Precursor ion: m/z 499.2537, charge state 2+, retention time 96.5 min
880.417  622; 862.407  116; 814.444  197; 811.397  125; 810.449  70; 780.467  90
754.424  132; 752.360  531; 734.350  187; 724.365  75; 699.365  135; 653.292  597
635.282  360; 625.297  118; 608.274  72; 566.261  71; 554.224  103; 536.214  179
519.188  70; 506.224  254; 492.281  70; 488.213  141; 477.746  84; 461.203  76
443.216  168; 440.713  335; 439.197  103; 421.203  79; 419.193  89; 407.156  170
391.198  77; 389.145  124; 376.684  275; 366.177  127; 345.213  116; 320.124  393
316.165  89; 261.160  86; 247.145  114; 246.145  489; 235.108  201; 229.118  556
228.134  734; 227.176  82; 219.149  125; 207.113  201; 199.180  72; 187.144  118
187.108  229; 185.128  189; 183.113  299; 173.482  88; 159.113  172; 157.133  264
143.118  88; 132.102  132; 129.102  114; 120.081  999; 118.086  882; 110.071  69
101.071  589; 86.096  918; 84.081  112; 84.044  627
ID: VSFGDFVQV
Confidence: confident
Calculated monoisotopic mass: 996.4916 Da
Error: +1.2 ppm
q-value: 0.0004
Protein match: Syntaxin-binding protein 4 (STXBP4, Q6ZWJ1)
Position in protein: 251-259
Species: Homo sapiens
Observed mass: 996.493 Da
Matched peaks: Q-17 immonium 84.044; Q immonium 101.071; y1 118.086; F immonium 120.081; a2 159.113; b2 187.108; SF-28 internal 207.113; FV-28 internal 219.149; y2-18 228.134; y2-17 229.118; SF internal 235.108; y2 246.145; FV internal 247.145; b3-18 316.165; FGD internal 320.124; y3 345.213; b4 391.198; SFGD internal 407.156; GDFV internal 419.193; b5-18 488.213; y4 492.281; b5 506.224; a6 625.297; b6-18 635.282; b6 653.292; a7 724.365; b7-18 734.350; b7 752.360; y7 811.397; b8-18 862.407; b8 880.417

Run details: The sample analysed here came from Homo sapiens. Experimental condition: run type: fraction series; strain: SK-N-MC expressing HLA-A*02:01; material: cells; health: Ewing sarcoma; treatment: interferon gamma; dose: 100 IU/mL; time: 24 h; extract: HLA class I peptides (bb7.2 immunoprecipitation); fraction: 8. No protease digestion was performed before the peptides were measured. Recorded with HCD fragmentation (instrument: Orbitrap Fusion).